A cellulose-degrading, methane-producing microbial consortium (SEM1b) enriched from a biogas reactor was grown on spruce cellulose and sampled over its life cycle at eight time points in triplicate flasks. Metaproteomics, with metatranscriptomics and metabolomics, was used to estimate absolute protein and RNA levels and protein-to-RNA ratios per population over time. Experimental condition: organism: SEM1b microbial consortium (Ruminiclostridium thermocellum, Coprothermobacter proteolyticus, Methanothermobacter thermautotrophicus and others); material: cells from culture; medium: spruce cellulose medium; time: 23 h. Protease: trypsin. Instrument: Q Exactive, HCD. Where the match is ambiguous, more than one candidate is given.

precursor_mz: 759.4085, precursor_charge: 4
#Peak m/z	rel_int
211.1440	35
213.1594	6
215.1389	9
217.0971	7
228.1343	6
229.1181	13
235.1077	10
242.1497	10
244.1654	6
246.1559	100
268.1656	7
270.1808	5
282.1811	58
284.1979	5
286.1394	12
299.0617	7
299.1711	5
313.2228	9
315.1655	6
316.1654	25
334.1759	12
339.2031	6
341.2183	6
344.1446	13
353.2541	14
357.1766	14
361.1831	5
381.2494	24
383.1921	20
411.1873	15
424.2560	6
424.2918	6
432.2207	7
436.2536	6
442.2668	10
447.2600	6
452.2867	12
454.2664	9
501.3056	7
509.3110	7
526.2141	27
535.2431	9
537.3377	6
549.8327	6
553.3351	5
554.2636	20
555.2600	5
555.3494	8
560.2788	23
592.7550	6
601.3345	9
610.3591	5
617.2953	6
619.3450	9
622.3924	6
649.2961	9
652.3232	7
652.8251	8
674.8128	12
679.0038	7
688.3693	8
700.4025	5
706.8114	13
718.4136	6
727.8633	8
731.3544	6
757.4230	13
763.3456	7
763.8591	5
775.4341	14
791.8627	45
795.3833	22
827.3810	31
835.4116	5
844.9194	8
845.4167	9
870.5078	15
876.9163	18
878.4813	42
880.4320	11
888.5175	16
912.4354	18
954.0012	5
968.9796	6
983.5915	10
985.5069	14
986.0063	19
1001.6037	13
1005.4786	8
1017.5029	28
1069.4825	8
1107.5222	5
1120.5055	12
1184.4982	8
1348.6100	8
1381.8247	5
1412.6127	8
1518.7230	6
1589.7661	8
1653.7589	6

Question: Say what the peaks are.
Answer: y2 +AR 246.1559, y3 +D 361.1831, y4 +A 432.2207, y6 +GA 560.2788, y7 +K 688.3693, y8 +M(ox) 835.4116, y10 +SM(ox) 1069.4825, y10(2+) 535.2431, y11 +D 1184.4982, y11(2+) 592.7550, y12(2+) +I 649.2961, y13 +D 1412.6127, y13(2+) 706.8114, y14(2+) +I 763.3456, y15(2+) +G 791.8627, y16 +A 1653.7589, y16(2+) 827.3810, y17(2+) +V 876.9163, y18(2+) +A 912.4354, y19(2+) +I 968.9796, y20(2+) +P 1017.5029, b2 +FS 235.1077, b3 +V 334.1759, b4 +L 447.2600, b6 +TA 619.3450, b7 +V 718.4136, b8 +G 775.4341, b9 +L 888.5175, b10 +L 1001.6037, y10-CH4SO 1005.4786, y11-CH4SO 1120.5055, y12-CH4SO(2+) 617.2953, y13-CH4SO 1348.6100, y13-CH4SO(2+) 674.8128, y14-CH4SO(2+) 731.3544, y15-CH4SO 1518.7230, y16-CH4SO 1589.7661, y16-CH4SO(2+) 795.3833, y17-CH4SO(2+) 844.9194, y18-CH4SO(2+) 880.4320, y20-CH4SO(2+) 985.5069, b2-H2O 217.0971, b3-H2O 316.1654, b6-H2O 601.3345, b7-H2O 700.4025, b8-H2O 757.4230, b9-H2O 870.5078, b10-H2O 983.5915, int. LP 211.1440, int. VL 213.1594, int. LT 215.1389, int. AVG 228.1343, int. ID 229.1181, int. AVA 242.1497, int. VGL 270.1808, int. PIA 282.1811, int. GLL 284.1979, int. GID 286.1394, int. AVAG 299.1711, int. AVGL 341.2183, int. DID 344.1446, int. AGID 357.1766, int. GLLP 381.2494, int. PIAVA 452.2867, int. PIAVAG 509.3110, y17-CH4SO(2+) 13C 845.4167, y20-CH4SO(2+) 13C 986.0063

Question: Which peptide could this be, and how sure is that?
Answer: FSVLTAVGLLPIAVAGIDIDSM(ox)M(ox)KGAADAR
ID confidence: 0.99
Close rivals: -

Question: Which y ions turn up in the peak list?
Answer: y2, y3, y4, y6, y7, y8, y10, y11, y12, y13, y14, y15, y16, y17, y18, y19 and y20.

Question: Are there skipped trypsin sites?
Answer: Count: 1. Location: after K24.

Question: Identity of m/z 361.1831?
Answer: Peak m/z 361.1831 -> y3: the last 3 residues (DAR), charge 1+.